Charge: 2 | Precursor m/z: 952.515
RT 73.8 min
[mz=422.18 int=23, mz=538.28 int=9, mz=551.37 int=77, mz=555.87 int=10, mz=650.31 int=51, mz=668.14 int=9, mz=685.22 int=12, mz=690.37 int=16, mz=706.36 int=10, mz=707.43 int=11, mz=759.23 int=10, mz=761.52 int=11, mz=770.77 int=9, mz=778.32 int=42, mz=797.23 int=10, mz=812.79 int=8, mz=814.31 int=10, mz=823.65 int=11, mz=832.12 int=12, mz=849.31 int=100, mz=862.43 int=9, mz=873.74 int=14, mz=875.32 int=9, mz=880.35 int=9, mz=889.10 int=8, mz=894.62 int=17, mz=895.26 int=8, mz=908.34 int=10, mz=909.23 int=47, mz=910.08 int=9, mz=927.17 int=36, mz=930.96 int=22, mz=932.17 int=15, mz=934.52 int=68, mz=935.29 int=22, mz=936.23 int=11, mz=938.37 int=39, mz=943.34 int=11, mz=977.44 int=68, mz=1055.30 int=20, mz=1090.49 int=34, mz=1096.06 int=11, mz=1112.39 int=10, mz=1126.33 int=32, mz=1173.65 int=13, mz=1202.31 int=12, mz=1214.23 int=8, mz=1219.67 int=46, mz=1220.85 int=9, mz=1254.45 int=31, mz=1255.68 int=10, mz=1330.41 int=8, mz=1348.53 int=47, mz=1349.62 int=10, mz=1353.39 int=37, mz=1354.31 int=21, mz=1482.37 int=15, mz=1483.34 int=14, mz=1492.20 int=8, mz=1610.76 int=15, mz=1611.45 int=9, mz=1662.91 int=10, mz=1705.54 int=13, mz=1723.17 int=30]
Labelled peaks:
- 422.18: y3
- 538.28: b5-18
- 551.37: y4
- 650.31: y5
- 668.14: b6-17
- 685.22: b6
- 778.32: y6
- 797.23: b7-17
- 814.31: b7
- 832.12: y14^2+ or y7-17
- 849.31: y7
- 909.23: b8-18
- 910.08: b8-18 13C
- 927.17: b8
- 943.34: precursor-18^2+
- 977.44: y8
- 1055.30: b9
- 1090.49: y9
- 1126.33: b10
- 1219.67: y10
- 1220.85: y10 13C
- 1254.45: b11
- 1348.53: y11
- 1349.62: y11 13C
- 1353.39: b12
- 1354.31: b12 13C
- 1610.76: b14
- 1662.91: y14
Sequences that fit:
* LQSQVEELQAQVEQLR[Label:13C(6)]	confident
Modified residues: a heavy SILAC label on R16 | Elemental formula: C74[13C]6H136N24O29 | Calculated monoisotopic mass: 1903.0106 Da | Share of listed intensity explained: 62% | Cleavages seen: 11 of 15 | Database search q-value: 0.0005 | Protein's organism: Mus musculus | Measured neutral mass: 1903.015 Da | Order not shown by the fragments: L1-Q2, S3-V5, L15-R16

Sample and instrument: Organism: Mus musculus. The sample was digested using trypsin. Data acquired on LTQ Orbitrap. MS2 resolution: low (0.5 m/z tolerance).